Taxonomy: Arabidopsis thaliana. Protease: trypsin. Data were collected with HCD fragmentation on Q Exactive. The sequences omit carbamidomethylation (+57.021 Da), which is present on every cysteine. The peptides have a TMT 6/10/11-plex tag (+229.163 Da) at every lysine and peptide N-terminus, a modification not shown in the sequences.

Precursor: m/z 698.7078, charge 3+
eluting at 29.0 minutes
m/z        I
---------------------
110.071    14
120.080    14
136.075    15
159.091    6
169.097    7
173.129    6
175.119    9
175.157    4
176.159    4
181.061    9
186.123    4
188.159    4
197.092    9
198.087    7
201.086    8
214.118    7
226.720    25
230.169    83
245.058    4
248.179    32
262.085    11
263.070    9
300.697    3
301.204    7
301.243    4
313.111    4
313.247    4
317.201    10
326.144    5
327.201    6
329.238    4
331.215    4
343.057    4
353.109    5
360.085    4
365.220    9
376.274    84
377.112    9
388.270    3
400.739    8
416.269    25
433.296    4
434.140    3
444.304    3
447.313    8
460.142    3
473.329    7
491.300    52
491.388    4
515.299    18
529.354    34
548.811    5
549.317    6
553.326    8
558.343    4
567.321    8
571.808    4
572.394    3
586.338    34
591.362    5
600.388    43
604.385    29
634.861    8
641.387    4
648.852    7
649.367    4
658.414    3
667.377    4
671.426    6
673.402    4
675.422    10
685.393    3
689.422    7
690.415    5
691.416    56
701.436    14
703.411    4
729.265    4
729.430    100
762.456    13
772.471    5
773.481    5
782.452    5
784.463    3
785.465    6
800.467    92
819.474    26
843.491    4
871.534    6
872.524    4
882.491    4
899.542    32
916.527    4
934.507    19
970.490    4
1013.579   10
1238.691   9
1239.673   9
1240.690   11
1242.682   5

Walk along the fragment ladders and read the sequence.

The precursor, m/z 698.7078 with charge state 3+, has neutral mass 2093.102 Da.

y ladder from the C-terminus, baseline water + proton = 19.018:
y1 376.274: +357.256 = K(+229.16)
y2 491.300: +115.026 = D
y3 604.385: +113.085 = L/I
y4 691.416: +87.031 = S
y5 762.456: +71.040 = A
y6 819.474: +57.018 = G
y7 934.507: +115.033 = D
Last y ion to MH+: 1159.60 = a stretch that the mass alone does not identify

Reading from the N-terminal end, the b series starts at a proton (1.007):
b1 317.201: +316.194 = S with the terminal +229.16
b2 416.269: +99.068 = V
b3 529.354: +113.085 = L/I
b4 600.388: +71.034 = A
b5 729.430: +129.042 = E
b6 800.467: +71.037 = A
b7 899.542: +99.075 = V
b8 1013.579: +114.037 = N

Joining the ladders at b 1013.579 and y 934.507: 147.03 = M(+15.99)

Record: peptide SVLAEAVNM(ox)DGASLDK, matched; mass 2093.108 Da, calculated. These steps cannot tell L from I.

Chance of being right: 99%
Fragment ions: y1 at 376.274 | y2 at 491.300 | y3 at 604.385 | y4 at 691.416 | y5 at 762.456 | y6 at 819.474 | y7 at 934.507 | b1 at 317.201 | b2 at 416.269 | b3 at 529.354 | b4 at 600.388 | b5 at 729.430 | b6 at 800.467 | b7 at 899.542 | b8 at 1013.579 | y4-H2O at 673.402 | b6-H2O at 782.452 | a2 at 388.270 | a4 at 572.394 | a5 at 701.436 | a6 at 772.471 | a7 at 871.534 | int. VN-CO at 186.123 | int. AE at 201.086 | int. VN at 214.118 | int. NM(ox) at 262.085 | int. M(ox)D at 263.070 | int. NM(ox)D at 377.112 | intact tag at 230.169 | a7+i at 872.524